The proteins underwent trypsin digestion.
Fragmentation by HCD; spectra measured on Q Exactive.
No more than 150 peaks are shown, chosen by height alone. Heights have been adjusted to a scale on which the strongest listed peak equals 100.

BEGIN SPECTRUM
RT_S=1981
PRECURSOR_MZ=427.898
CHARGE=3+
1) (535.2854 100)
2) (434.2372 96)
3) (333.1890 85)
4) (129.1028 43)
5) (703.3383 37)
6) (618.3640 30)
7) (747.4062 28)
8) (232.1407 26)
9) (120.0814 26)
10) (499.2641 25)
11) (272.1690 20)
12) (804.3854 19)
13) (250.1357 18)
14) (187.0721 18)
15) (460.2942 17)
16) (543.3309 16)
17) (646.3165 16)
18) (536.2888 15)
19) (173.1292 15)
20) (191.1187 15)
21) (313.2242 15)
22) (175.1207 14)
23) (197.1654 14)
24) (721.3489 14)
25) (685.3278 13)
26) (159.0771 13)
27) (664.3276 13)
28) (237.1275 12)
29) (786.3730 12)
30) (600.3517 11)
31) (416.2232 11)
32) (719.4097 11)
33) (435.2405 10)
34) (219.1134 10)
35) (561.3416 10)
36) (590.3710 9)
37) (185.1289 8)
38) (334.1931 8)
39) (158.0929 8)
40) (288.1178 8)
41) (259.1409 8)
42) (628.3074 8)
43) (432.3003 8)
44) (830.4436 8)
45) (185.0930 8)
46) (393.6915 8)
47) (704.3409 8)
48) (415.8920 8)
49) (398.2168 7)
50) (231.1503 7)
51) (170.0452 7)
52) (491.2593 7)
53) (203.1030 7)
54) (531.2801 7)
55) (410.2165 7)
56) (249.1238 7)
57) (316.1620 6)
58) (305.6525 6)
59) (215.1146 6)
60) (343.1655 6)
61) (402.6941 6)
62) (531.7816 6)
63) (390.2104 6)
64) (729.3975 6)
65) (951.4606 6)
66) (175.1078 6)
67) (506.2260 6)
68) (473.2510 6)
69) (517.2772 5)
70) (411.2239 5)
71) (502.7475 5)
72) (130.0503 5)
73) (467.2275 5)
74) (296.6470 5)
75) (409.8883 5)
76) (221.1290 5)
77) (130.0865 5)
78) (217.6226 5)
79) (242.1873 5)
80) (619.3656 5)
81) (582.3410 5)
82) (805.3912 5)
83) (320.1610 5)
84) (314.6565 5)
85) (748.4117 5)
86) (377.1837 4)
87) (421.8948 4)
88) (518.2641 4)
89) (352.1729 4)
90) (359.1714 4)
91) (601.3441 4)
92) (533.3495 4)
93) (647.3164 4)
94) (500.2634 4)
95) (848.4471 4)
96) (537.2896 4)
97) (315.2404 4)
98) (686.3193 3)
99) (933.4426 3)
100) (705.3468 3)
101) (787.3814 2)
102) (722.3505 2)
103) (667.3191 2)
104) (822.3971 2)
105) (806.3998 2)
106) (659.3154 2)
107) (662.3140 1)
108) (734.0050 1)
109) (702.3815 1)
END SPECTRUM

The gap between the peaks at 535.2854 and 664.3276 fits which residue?
Measured gap 129.0422 versus residue mass 129.0426: a match to glutamate (E).

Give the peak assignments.
535.2854 is y5; 434.2372 is y4; 333.1890 is y3; 703.3383 is y7-H2O; 618.3640 is b6; 747.4062 is b7; 232.1407 is y2; 120.0814 is imm F; 272.1690 is b5-H2O²⁺; 804.3854 is y8-H2O; 187.0721 is internal GE; 460.2942 is b4; 543.3309 is b5-H2O; 646.3165 is y6-H2O; 536.2888 is y5 13C; 191.1187 is internal AF-CO; 313.2242 is b3; 175.1207 is y1; 721.3489 is y7; 159.0771 is internal TG; 664.3276 is y6; 600.3517 is b6-H2O; 416.2232 is y4-H2O; 719.4097 is a7; 435.2405 is y4 13C; 219.1134 is internal AF; 561.3416 is b5; 590.3710 is a6; 185.1289 is internal IA; 334.1931 is y3 13C; 158.0929 is y1-NH3; 288.1178 is internal TGE; 259.1409 is y5-H2O²⁺; 432.3003 is a4; 830.4436 is b8-H2O; 185.0930 is internal TT-H2O; 704.3409 is y7-H2O 13C; 203.1030 is internal TT; 249.1238 is internal FT; 316.1620 is y3-NH3; 215.1146 is y2-NH3; 402.6941 is y8-H2O²⁺; 729.3975 is b7-H2O; 951.4606 is y9-H2O; 175.1078 is internal TT-CO; 517.2772 is y5-H2O; 221.1290 is internal FT-CO; 217.6226 is y4²⁺; 242.1873 is b2; 619.3656 is b6 13C; 805.3912 is y8-H2O 13C; 320.1610 is internal AFT; 748.4117 is b7 13C; 377.1837 is internal AFTG; 421.8948 is precursor-H2O³⁺; 518.2641 is y5-NH3; 352.1729 is y7-H2O²⁺; 533.3495 is a5; 647.3164 is y6-H2O 13C; 848.4471 is b8; 537.2896 is y5 13C2; 705.3468 is y7-H2O 13C2; 722.3505 is y7 13C; 822.3971 is y8; 806.3998 is y8-H2O 13C2

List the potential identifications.
KIAFTGETTTGR, probability 99%

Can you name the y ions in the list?
y1, y2, y3, y4, y5, y6, y7 and y8.

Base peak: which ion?
m/z 535.2854: y5, the last 5 residues (TTTGR), charge 1+.

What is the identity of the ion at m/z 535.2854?
What appears at m/z 535.2854 is y5, namely the last 5 residues (TTTGR), charge 1+.